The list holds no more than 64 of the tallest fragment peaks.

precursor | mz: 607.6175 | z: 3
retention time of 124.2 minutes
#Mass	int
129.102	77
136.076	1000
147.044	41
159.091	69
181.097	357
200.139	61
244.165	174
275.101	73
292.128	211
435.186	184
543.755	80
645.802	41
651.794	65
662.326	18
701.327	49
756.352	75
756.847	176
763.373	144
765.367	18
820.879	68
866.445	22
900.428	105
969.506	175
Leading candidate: YQQVTDWHTRAPN(deam)GF 90%
Calculated mass: 1819.8278 Da
Precursor mass error: +1.6 ppm
Explained intensity: 71%
Cleavages seen: 8 of 14
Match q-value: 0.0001
Precursor neutral mass: 1819.831 Da
Fragment assignments:
immonium Y 136.076
immonium W 159.091
b2-NH3 275.101
b2 292.128
y4 435.186
y9^2+ 543.755
y11^2+ 651.794
y6 662.326
y12^2+ 701.327
y13-H2O^2+ 756.352
y13-NH3^2+ 756.847
y7 763.373
y14-NH3^2+ 820.879
y8 900.428

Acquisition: Species sampled: Pseudomonas putida KT2440. The sample: strain: PaW85 (KT2440 isogenic); material: whole cells; genotype: truA deletion; medium: M9 glucose + casamino acids; time: mid-log phase. Proteins were proteolysed with trypsin. MS/MS acquired on LTQ Orbitrap XL.